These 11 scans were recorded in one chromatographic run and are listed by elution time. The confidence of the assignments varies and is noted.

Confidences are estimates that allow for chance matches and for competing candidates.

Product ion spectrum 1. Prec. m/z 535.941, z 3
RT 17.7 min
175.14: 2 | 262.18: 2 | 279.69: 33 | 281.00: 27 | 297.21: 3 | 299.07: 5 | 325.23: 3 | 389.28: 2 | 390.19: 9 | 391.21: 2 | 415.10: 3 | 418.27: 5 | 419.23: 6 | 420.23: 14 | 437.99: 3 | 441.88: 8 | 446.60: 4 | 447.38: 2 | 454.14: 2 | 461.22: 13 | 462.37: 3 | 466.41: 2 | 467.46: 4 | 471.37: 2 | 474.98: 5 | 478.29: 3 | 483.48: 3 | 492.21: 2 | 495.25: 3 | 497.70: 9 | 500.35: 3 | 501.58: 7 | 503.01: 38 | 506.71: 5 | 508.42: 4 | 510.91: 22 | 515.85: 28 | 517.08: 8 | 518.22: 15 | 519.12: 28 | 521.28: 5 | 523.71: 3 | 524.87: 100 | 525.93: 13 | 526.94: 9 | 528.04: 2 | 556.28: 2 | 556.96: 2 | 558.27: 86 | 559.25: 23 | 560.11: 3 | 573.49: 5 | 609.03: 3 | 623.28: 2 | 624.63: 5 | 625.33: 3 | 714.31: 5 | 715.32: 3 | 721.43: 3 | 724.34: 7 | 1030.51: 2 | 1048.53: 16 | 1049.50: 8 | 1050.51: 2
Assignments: 175.14 [y1], 262.18 [y2], 279.69 [y6^2], 390.19 [y4], 391.21 [y4 13C], 441.88 [y10^2], 461.22 [y5], 462.37 [y5 13C], 495.25 [b6], 497.70 [y17^3], 515.85 [b12-H2O^2], 524.87 [b12^2], 556.28 [y12^2], 558.27 [y6], 559.25 [y6 13C], 573.49 [b13^2], 609.03 [b14^2], 623.28 [b7], 714.31 [y8], 715.32 [y8 13C], 724.34 [b8], 1048.53 [b12], 1049.50 [b12 13C]
Matches:
1. N(+0.98)GGGAHKTPAGVPAGASR	0.95
Cleavages seen: 10 of 17
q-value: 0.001
Precursor neutral mass: 1604.801 Da

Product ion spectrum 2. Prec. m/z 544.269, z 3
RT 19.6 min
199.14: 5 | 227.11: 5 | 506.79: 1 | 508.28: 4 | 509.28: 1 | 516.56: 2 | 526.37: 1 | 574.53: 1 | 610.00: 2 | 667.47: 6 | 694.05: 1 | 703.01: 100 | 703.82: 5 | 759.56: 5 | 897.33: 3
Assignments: 199.14 [a2], 227.11 [b2], 508.28 [y4], 509.28 [y4 13C], 610.00 [y12^2], 667.47 [y13^2], 703.01 [y14^2], 759.56 [y15^2]
Matches:
1. IIADADTGHGGDPHVR	0.90
Cleavages seen: 5 of 15
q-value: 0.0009
Precursor neutral mass: 1629.785 Da

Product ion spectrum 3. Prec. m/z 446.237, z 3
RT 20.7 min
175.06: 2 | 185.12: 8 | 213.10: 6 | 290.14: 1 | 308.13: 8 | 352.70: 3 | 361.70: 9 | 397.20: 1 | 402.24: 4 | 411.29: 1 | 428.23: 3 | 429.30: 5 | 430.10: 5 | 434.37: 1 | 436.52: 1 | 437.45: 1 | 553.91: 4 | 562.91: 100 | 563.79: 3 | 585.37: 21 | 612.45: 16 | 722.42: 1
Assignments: nothing assigned
Matches: unidentified
Precursor neutral mass: 1335.689 Da

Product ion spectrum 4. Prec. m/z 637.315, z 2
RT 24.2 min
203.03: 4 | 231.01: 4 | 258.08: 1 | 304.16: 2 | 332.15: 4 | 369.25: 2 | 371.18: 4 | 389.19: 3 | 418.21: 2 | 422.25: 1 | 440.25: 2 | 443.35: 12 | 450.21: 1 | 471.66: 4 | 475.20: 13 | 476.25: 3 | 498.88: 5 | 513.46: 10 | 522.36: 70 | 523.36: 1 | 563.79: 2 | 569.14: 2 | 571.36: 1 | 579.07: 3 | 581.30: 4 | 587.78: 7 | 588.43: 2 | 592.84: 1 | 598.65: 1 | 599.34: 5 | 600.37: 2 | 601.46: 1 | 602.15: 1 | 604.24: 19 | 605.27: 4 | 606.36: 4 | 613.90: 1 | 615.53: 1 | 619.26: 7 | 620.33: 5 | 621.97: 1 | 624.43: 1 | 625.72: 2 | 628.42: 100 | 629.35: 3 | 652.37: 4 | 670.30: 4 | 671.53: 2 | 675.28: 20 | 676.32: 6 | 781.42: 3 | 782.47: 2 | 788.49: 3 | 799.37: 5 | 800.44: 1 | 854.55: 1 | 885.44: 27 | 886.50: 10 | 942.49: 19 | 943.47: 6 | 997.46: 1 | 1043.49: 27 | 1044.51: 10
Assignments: nothing assigned
Matches: unknown
Precursor neutral mass: 1272.615 Da

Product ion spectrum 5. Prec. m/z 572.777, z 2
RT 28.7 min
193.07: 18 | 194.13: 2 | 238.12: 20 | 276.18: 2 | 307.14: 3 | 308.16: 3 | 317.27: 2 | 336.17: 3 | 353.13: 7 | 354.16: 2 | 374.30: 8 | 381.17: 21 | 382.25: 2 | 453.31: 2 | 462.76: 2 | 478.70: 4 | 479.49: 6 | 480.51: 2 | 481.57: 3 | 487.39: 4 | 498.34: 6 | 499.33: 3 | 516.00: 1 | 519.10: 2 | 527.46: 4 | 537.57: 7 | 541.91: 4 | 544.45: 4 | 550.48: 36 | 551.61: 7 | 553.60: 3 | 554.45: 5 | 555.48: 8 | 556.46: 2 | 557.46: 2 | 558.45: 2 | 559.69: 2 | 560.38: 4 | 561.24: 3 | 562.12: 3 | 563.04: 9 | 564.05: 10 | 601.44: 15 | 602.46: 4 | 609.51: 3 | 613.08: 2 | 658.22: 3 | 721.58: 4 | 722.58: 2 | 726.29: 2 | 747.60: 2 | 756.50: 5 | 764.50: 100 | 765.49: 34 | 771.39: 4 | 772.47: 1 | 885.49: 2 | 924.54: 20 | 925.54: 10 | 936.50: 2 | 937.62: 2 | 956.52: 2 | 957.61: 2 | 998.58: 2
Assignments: 193.07 [a1], 317.27 [y3], 353.13 [a2], 374.30 [y4], 381.17 [b2], 382.25 [b2 13C], 487.39 [y5], 564.05 [precursor-H2O^2], 601.44 [y6], 602.46 [y6 13C], 658.22 [b4], 764.50 [y7], 765.49 [y7 13C], 771.39 [b5], 772.47 [b5 13C], 924.54 [y8], 925.54 [y8 13C]
Matches:
1. (+57.02)-YC(+57.02)YNLGGIK	0.85
2. something else	0.15
Cleavages seen: 6 of 8
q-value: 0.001
Precursor neutral mass: 1143.539 Da

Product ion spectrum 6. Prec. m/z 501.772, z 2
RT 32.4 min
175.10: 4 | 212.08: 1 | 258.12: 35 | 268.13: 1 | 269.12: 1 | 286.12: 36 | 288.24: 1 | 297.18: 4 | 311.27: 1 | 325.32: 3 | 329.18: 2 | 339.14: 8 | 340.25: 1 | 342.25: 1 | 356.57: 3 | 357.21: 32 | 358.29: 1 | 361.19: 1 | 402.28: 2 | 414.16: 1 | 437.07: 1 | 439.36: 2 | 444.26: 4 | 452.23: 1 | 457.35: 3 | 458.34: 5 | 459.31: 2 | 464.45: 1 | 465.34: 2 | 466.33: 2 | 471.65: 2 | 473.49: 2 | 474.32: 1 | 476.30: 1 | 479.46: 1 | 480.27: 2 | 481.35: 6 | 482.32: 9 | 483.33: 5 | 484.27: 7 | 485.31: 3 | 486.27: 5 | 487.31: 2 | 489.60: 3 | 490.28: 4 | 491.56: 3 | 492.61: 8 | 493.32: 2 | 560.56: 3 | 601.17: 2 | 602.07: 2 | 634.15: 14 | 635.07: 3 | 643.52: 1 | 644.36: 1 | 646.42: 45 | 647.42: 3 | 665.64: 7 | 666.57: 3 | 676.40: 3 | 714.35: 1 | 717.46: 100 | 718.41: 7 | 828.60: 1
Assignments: 175.10 [y1], 258.12 [a2], 286.12 [b2], 339.14 [b3-H2O], 357.21 [b3], 358.29 [b3 13C], 481.35 [y5-H2O], 482.32 [y5-NH3], 486.27 [b4-H2O], 487.31 [b4-H2O 13C], 492.61 [precursor-H2O^2], 646.42 [y6], 647.42 [y6 13C], 717.46 [y7], 718.41 [y7 13C]
Matches:
1. D(+57.02)LAFPGGIR	0.20
2. (+57.02)-DLAFPGGIR	0.15
3. something else	0.65
The peaks do not settle the modification site.
Precursor neutral mass: 1001.529 Da

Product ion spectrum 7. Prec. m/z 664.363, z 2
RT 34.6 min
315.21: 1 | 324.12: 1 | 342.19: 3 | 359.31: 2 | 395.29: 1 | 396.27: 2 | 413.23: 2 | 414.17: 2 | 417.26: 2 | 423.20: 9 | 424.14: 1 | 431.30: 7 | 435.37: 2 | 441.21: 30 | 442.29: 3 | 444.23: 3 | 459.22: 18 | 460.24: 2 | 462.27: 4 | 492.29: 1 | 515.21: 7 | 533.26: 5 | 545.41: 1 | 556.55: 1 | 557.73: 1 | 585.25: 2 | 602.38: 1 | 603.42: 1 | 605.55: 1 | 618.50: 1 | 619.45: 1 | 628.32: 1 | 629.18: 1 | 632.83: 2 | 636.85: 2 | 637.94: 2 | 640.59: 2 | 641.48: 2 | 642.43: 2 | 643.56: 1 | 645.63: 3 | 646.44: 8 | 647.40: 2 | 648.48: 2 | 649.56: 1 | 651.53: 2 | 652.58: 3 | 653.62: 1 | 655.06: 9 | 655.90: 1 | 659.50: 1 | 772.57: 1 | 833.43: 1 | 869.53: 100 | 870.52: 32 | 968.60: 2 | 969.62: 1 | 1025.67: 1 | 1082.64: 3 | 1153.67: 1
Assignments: 431.30 [a6], 435.37 [y8^2], 441.21 [b6-H2O], 442.29 [b6-H2O 13C], 459.22 [b6], 460.24 [b6 13C], 642.43 [y6-NH3], 643.56 [y6-NH3 13C], 651.53 [b8-H2O], 655.06 [precursor-H2O^2], 869.53 [y8], 870.52 [y8 13C], 968.60 [y9]
Matches:
1. TGSGGVPLGGWLAR	0.99
Cleavages seen: 2 of 13
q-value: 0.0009
Precursor neutral mass: 1326.711 Da

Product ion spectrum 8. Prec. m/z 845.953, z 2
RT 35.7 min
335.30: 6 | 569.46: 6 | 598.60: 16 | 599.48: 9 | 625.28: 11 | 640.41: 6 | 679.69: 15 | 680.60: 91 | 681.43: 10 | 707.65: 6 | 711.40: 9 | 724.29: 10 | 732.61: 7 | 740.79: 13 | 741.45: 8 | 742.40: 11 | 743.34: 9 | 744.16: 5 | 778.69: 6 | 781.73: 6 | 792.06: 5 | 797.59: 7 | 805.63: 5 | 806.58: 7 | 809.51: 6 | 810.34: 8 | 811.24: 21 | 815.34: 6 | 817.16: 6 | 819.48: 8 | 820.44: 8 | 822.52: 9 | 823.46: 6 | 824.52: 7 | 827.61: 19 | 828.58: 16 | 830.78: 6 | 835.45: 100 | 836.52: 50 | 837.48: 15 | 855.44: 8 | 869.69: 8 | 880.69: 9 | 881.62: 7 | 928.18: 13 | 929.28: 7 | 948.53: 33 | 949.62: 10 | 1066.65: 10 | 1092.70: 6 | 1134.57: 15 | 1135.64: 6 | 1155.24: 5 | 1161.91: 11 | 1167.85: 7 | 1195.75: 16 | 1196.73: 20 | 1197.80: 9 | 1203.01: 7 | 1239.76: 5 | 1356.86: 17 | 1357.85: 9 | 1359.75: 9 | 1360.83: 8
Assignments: 335.30 [y3], 740.79 [y12^2], 797.59 [y13^2], 822.52 [y7], 823.46 [y7 13C], 869.69 [b7], 948.53 [b8-H2O], 1066.65 [a9], 1092.70 [y9], 1239.76 [y10], 1356.86 [b11], 1357.85 [b11 13C]
Matches:
1. PLLQFNRPQFDTSK	0.65
2. something else	0.35
Precursor neutral mass: 1689.891 Da

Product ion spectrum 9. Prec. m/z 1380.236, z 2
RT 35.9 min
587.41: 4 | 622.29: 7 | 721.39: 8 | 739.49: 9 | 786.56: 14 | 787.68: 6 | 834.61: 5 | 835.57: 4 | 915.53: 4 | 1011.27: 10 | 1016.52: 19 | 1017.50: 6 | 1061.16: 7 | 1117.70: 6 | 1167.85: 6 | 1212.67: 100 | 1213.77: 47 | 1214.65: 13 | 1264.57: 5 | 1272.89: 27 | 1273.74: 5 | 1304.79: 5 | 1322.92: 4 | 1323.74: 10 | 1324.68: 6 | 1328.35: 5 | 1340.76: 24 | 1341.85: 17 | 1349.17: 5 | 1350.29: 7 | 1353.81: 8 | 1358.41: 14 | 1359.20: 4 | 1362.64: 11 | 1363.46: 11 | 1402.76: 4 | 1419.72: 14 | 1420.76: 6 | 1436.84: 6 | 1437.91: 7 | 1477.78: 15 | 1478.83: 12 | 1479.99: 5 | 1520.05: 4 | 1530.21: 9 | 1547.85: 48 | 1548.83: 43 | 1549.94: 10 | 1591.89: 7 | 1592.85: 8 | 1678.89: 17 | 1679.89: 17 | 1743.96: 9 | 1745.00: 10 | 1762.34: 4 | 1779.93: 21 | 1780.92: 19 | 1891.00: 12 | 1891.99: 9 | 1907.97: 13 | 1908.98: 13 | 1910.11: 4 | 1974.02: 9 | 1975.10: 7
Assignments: nothing assigned
Matches: no confident match
Precursor neutral mass: 2758.457 Da

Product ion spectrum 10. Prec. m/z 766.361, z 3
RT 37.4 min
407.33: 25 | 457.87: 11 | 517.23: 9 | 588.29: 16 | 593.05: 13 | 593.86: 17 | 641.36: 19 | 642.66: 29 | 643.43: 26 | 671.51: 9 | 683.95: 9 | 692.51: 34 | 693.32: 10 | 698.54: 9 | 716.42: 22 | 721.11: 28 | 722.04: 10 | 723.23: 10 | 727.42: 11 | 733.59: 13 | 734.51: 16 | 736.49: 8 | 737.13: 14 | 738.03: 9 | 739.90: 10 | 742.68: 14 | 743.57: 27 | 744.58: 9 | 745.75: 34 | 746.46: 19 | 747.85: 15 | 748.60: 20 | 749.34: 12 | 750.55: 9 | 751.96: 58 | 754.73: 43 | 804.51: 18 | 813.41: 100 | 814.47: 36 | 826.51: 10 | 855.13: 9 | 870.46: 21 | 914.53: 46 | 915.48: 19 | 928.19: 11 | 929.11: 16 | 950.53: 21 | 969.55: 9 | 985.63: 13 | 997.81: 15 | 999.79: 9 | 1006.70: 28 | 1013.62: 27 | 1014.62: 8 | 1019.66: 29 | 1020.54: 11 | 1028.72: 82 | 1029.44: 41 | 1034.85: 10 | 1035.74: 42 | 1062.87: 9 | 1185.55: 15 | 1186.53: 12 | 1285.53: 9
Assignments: 407.33 [y9^2], 457.87 [y10^2], 517.23 [y5], 588.29 [y6], 641.36 [y7-H2O], 692.51 [b12^2], 716.42 [y8], 813.41 [y9], 814.47 [y9 13C], 855.13 [y17^2], 914.53 [y10], 915.48 [y10 13C], 1013.62 [y11], 1014.62 [y11 13C], 1028.72 [y20^2], 1185.55 [b10], 1186.53 [b10 13C]
Matches:
1. IQSIFDDVDVVVTPGAATGPSR with an iron(III) ion in place of three protons (+52.911 Da) (unlocalised)	0.40
2. something else	0.60
Precursor neutral mass: 2296.061 Da

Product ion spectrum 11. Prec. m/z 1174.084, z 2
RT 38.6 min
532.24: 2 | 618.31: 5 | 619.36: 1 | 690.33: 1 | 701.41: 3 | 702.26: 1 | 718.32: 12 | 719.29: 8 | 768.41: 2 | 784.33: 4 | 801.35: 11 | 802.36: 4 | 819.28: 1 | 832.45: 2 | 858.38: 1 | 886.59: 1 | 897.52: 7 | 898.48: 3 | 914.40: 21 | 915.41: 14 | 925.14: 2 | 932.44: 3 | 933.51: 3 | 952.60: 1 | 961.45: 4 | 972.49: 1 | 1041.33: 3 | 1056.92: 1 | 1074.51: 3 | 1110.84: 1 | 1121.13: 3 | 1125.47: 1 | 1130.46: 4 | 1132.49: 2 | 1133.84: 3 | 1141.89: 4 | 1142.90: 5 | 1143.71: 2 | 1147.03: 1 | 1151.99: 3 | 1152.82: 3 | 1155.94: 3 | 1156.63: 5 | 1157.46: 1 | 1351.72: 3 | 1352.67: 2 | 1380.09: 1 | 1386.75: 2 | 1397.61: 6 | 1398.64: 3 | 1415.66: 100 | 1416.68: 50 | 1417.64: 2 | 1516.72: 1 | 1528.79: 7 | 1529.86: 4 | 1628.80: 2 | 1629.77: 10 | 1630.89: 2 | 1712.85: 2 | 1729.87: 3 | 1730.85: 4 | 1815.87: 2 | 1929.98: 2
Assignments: 532.24 [b5], 618.31 [y6], 619.36 [y6 13C], 718.32 [b6], 719.29 [y7], 801.35 [b7-H2O], 832.45 [y8], 914.40 [b8-H2O], 932.44 [b8], 961.45 [y9], 1130.46 [a10], 1397.61 [y13-H2O], 1415.66 [y13], 1416.68 [y13 13C], 1528.79 [y14], 1529.86 [y14 13C], 1628.80 [b14], 1629.77 [y15], 1630.89 [y15 13C], 1729.87 [b15]
Matches:
1. (+57.02)-AAAFNWTIPEDIELTGPM(+15.99)AAR	0.35
2. something else	0.65
Precursor neutral mass: 2346.153 Da

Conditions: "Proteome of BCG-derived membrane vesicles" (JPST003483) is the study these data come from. Sample source (organism): Mycobacterium tuberculosis variant bovis BCG. Vesicle proteins (10 µg) separated by 12% SDS-PAGE, Coomassie stained, 4 gel pieces per lane excised, reduced, alkylated, trypsin in-gel digested; nanoLC-MS/MS on Orbitrap Velos Pro with Advance UHPLC. Digestion enzyme: trypsin. These spectra were measured on LTQ Orbitrap Velos Pro. Low-resolution MS/MS; allow 0.5 m/z on fragment masses.